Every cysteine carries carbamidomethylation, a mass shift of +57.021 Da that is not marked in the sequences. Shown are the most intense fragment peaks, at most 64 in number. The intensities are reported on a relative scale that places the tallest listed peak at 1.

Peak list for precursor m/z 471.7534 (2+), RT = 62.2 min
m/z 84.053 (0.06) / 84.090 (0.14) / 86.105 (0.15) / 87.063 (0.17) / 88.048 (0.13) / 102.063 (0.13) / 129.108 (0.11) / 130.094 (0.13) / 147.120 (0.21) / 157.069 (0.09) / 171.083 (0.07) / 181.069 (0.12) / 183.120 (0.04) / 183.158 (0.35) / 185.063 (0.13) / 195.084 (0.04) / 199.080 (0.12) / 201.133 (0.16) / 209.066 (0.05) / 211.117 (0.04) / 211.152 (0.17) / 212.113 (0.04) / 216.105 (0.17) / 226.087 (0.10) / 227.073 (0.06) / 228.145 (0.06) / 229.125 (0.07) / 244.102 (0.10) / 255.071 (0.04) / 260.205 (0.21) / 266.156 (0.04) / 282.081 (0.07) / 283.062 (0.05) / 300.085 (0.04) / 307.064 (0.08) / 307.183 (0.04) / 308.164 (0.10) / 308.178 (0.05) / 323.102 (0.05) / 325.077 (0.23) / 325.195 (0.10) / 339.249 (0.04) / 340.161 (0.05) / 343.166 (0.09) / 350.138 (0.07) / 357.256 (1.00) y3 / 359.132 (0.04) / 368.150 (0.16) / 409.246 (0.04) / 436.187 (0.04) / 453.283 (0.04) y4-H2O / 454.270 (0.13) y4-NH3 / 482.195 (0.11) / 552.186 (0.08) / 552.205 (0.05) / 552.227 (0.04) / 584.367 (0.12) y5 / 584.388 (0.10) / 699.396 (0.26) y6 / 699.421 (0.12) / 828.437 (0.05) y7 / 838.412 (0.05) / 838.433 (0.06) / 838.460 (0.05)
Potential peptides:
#1 NEDLNPLK	0.95
Modifications: none
Error: +11.1 ppm
Share of listed intensity explained: 22%
Bond coverage: 4 of 7
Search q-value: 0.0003
From protein: Small ribosomal subunit protein bS1 (rpsA, P56008)
Precursor neutral mass: 941.492 Da
Stretches of unproven order: L4-N5, P6-K8

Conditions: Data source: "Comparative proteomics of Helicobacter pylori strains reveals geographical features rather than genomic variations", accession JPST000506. Experimental condition: organism: Helicobacter pylori. Cleaved with trypsin.